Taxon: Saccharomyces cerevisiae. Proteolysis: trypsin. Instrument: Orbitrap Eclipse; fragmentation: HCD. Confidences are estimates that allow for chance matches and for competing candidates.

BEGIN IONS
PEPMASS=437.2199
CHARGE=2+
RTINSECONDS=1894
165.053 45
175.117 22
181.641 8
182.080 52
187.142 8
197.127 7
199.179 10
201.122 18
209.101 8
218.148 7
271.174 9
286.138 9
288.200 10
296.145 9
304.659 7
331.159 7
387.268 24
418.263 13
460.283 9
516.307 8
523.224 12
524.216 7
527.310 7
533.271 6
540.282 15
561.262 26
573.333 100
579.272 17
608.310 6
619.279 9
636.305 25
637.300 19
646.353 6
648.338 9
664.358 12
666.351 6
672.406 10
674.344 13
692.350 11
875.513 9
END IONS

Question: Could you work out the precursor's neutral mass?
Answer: 872.425 Da, from (m/z − 1.00728) × 2.

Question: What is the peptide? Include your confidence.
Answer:
- KSDFTLY [85%]

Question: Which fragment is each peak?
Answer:
- y1, 182.080
- b3, 331.159
- b5-18, 561.262
- b5, 579.272
- b6-18, 674.344
- b6, 692.350

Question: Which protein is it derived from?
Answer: V-type proton ATPase catalytic subunit A (VMA1, P17255), residues 207 to 213.

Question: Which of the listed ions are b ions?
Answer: b3, b5 and b6.